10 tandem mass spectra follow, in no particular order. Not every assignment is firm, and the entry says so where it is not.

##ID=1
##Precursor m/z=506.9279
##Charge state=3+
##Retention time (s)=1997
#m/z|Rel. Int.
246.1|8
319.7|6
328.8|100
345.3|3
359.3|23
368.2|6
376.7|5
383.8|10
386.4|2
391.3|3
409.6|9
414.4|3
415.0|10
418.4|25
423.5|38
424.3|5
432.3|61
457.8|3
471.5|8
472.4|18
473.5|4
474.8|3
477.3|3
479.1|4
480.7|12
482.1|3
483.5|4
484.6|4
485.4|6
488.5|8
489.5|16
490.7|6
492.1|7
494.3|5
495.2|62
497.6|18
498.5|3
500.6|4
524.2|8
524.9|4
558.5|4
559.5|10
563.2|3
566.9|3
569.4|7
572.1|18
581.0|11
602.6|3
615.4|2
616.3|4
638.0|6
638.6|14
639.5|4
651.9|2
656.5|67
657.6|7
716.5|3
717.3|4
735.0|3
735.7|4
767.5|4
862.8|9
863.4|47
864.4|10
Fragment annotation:
ion	m/z
y3	359.3
y4	472.4
y5	559.5
y6	656.5
y6^2+	328.8
b7	863.4
b7^2+	432.3
b8^2+	480.7
b10^2+	581.0
b7-H2O^2+	423.5
b10-H2O^2+	572.1
y9^2+ or b9^2+	524.2
y4 isotope	473.5
y6 isotope	657.6
b7 isotope	864.4
Putative peptide: FTHSFNQ[+0.9840]PSIIAR
Estimated probability: 0.50
Could also be: FTHSFN[+0.9840]QPSIIAR [0.45]

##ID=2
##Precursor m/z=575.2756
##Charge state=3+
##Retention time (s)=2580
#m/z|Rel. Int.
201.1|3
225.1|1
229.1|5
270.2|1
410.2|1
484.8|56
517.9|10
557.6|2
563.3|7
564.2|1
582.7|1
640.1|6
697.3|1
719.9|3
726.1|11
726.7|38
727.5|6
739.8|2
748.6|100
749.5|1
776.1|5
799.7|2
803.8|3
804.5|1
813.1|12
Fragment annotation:
ion	m/z
y11^2+	640.1
y12^2+	719.9
y13^2+	748.6
y14^2+	813.1
b2	229.1
y14-H2O^2+	803.8
a2	201.1
Putative peptide: VEGC[+57.0215]NN[+0.9840]IHFSGFTLK
Estimated probability: 0.55
Could also be: VEGC[+57.0215]N[+0.9840]NIHFSGFTLK [0.30]; something else [0.15]
Taxon: Verticillium longisporum

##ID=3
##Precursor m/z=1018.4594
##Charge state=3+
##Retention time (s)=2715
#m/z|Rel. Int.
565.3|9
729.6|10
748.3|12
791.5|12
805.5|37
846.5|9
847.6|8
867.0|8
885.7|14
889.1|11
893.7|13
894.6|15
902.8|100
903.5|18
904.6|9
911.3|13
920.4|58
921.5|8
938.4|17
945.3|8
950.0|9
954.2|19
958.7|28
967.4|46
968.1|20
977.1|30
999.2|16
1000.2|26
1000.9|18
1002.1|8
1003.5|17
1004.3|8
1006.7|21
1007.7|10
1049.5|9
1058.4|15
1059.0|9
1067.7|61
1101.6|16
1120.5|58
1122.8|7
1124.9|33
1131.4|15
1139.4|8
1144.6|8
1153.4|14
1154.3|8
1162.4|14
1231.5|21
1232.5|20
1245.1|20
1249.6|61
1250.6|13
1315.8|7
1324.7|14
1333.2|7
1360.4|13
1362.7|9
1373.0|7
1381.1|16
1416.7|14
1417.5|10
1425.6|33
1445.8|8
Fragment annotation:
ion	m/z
y8	748.3
y9	805.5
y10	920.4
y12	1120.5
y13	1249.6
y14	1362.7
y18^2+	911.3
y19^2+	977.1
y23^2+	1245.1
b5	565.3
b7	791.5
b8	938.4
b9	1101.6
b14^2+	846.5
b15^2+	902.8
b16^2+	967.4
b18^2+	1067.7
b19^2+	1124.9
b20^2+	1153.4
b26^2+	1425.6
y11-H2O	1003.5
y13-H2O	1231.5
b20-H2O^2+	1144.6
b24-H2O^2+	1324.7
b25-H2O^2+	1381.1
b26-H2O^2+	1416.7
y20^2+ or b18-H2O^2+	1058.4
y10 isotope	921.5
y11-H2O isotope	1004.3
y13 isotope	1250.6
Putative peptide: AHLNEPEFYMQC[+57.0215]GNIEVTN[+0.9840]GGSDTLAGK
Estimated probability: 0.98
Modified residues: carbamidomethylation on C12 and deamidation on N19 | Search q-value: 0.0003 | Taxon: Verticillium longisporum

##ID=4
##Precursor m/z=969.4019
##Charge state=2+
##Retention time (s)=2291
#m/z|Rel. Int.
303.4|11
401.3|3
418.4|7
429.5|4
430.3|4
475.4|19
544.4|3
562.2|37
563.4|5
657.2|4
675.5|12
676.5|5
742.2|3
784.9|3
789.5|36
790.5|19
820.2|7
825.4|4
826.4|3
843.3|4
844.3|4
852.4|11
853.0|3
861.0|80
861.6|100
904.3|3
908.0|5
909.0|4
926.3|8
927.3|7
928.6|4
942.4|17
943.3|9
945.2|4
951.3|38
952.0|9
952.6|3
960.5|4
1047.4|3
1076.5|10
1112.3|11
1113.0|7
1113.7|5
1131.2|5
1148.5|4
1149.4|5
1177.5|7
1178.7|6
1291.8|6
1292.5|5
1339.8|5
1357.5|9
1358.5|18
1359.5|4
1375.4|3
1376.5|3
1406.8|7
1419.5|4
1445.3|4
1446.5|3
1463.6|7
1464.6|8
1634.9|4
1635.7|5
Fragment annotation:
ion	m/z
y3	303.4
y4	418.4
y5	475.4
y6	562.2
y7	675.5
y8	789.5
y10	1076.5
y11	1177.5
y14	1464.6
y16^2+	861.6
b10	1149.4
b13	1463.6
b15	1635.7
y4-NH3	401.3
y16-H2O^2+	852.4
b9-H2O	945.2
b12-H2O	1358.5
parent-H2O^2+	960.5
y6 isotope	563.4
y7 isotope	676.5
y8 isotope	790.5
y11 isotope	1178.7
Putative peptide: ESPC[+57.0215]GDN[+0.9840]TTWNLSGN[+0.9840]GAR
Estimated probability: 0.75
Could also be: ESPC[+57.0215]GDNTTWN[+0.9840]LSGN[+0.9840]GAR [0.05]; something else [0.20]

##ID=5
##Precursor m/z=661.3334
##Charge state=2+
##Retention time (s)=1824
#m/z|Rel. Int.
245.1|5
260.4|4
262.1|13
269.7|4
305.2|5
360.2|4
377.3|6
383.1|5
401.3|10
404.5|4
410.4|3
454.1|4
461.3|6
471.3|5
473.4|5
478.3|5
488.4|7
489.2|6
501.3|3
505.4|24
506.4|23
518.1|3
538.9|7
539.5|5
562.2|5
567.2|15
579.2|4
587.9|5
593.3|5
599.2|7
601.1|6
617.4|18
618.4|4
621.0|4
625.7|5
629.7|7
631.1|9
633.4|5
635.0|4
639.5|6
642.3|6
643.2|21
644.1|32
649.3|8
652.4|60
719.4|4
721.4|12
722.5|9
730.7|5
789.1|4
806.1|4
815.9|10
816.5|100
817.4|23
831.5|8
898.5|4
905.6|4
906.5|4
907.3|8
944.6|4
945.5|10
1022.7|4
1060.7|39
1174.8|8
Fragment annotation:
ion	m/z
y3	305.2
y4	404.5
y5	505.4
y7	719.4
y8	816.5
y9	945.5
y9^2+	473.4
y10	1060.7
y11^2+	587.9
b2	262.1
b3	377.3
b2-NH3	245.1
b3-NH3	360.2
a4	478.3
parent-H2O^2+	652.4
Putative peptide: FNDQ[+0.9840]PTITVGTK
Estimated probability: 0.99
Modified residues: deamidation on Q4 | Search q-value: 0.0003

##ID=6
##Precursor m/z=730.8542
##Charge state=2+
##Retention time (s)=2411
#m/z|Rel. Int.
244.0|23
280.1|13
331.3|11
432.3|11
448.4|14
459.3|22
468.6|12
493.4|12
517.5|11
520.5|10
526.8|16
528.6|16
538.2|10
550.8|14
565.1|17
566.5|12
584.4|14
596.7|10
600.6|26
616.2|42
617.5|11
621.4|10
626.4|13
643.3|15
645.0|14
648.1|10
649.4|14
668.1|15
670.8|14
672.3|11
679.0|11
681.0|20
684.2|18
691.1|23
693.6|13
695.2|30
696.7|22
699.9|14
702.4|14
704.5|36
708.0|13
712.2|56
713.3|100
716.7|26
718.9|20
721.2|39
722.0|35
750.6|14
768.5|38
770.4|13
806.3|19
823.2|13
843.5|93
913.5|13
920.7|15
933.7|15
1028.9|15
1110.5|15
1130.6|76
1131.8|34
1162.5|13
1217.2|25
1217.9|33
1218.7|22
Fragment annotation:
ion	m/z
y3	448.4
y7	806.3
y9^2+	517.5
y10	1130.6
y11	1217.9
b2	244.0
b3	331.3
b7	768.5
b11-H2O	1110.5
y10 isotope	1131.8
Putative peptide: NQ[+0.9840]SPINLASSDWK
Estimated probability: 0.50
Could also be: N[+0.9840]QSPINLASSDWK [0.45]

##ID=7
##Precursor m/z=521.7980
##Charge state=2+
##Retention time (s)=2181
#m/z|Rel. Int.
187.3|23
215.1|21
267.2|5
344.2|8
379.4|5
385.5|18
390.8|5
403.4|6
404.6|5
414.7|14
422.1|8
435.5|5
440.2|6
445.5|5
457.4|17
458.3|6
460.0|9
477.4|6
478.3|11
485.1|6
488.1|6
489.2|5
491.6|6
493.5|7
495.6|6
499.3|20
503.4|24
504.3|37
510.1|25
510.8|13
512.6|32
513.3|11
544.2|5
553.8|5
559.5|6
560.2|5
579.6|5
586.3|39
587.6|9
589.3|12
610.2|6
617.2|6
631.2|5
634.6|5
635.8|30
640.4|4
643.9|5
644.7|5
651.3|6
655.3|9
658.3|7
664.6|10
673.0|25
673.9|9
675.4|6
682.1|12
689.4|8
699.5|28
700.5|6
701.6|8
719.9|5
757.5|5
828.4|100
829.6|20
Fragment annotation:
ion	m/z
y4	499.3
y5	586.3
y6	699.5
y7	828.4
y7^2+	414.7
b2	215.1
b3	344.2
b4	457.4
b6	658.3
b4-NH3	440.2
b6-H2O	640.4
a2	187.3
parent-H2O^2+	512.6
b4 isotope	458.3
y6 isotope	700.5
y7 isotope	829.6
Putative peptide: TIQ[+0.9840]ISNPLR
Estimated probability: 0.99
Modified residues: deamidation on Q3 | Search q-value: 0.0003

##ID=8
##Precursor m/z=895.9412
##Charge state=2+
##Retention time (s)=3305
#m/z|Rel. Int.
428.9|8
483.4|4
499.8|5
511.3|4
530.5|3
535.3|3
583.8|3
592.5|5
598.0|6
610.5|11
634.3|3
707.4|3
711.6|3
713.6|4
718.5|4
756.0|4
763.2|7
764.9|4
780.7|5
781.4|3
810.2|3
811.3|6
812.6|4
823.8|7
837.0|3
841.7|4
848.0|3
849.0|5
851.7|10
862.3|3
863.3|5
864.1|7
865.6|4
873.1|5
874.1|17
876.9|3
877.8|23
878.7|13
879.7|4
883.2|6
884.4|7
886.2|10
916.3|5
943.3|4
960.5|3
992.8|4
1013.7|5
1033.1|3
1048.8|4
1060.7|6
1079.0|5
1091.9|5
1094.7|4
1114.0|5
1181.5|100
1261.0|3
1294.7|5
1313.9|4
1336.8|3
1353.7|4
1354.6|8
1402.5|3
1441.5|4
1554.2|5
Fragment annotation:
ion	m/z
y7	884.4
y10	1181.5
y11	1294.7
y13^2+	764.9
b5	610.5
b6	707.4
b12	1354.6
Putative peptide: VYSFLPAQ[+0.9840]GNIYDFR
Estimated probability: 0.85
Could also be: VYSFLPAQGN[+0.9840]IYDFR [0.10]
Modified residues: deamidation on Q8 | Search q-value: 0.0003

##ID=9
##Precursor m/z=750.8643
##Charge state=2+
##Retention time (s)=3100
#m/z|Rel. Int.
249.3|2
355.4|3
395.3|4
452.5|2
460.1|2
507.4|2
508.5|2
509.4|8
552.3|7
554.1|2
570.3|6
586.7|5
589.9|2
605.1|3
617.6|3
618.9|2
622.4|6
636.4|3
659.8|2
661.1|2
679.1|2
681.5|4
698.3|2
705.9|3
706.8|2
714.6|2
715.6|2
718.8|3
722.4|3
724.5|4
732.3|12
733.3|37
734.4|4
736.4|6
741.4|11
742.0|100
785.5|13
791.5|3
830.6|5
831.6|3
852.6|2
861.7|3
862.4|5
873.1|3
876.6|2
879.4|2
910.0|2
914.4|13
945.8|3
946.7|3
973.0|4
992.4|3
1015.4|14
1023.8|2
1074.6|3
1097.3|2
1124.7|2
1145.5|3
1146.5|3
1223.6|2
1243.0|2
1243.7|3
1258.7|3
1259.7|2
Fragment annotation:
ion	m/z
y3	395.3
y4	509.4
y5	622.4
y6	785.5
y7	914.4
y8	1015.4
y10	1243.7
b7	879.4
b8	992.4
b5-NH3	570.3
b6-H2O	698.3
b7-NH3	862.4
parent-H2O^2+	742.0
Putative peptide: QEDLTQ[+0.9840]YLNTFK
Estimated probability: 0.99
Modified residues: deamidation on Q6 | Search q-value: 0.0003

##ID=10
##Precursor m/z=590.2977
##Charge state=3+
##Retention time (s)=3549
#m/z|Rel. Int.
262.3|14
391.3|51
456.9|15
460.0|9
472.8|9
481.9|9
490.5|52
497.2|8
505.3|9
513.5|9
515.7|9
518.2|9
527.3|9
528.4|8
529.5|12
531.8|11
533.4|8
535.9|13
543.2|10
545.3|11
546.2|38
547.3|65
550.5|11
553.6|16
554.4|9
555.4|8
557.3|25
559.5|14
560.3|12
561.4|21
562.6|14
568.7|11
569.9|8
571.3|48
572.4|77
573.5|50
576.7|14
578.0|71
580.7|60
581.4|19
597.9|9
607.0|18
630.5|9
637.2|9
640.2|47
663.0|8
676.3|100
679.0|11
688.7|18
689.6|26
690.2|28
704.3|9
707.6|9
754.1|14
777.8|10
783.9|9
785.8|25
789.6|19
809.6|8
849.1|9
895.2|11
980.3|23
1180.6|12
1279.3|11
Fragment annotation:
ion	m/z
y2	262.3
y3	391.3
y4	490.5
y5	561.4
y6	676.3
y9^2+	533.4
y10^2+	607.0
b6	557.3
b7	704.3
b10^2+	547.3
b12^2+	640.2
b13^2+	690.2
b9-H2O^2+	481.9
Putative peptide: VVDTAAFM[+31.9898]LIDAVESR
Estimated probability: 0.90
Modified residues: dioxidation on M8 | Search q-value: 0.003

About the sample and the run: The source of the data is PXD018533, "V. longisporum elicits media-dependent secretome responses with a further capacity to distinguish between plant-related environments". The biological source of the sample is Verticillium longisporum. Conditions of this sample: strain: Vl43; material: culture supernatant (exoproteome); medium: simulated xylem medium; time: 4 days in test medium after 4 days pre-culture. Digest: trypsin. Instrument: LTQ Orbitrap Velos; fragmentation: CID. Fragment m/z values are accurate only to about 0.5.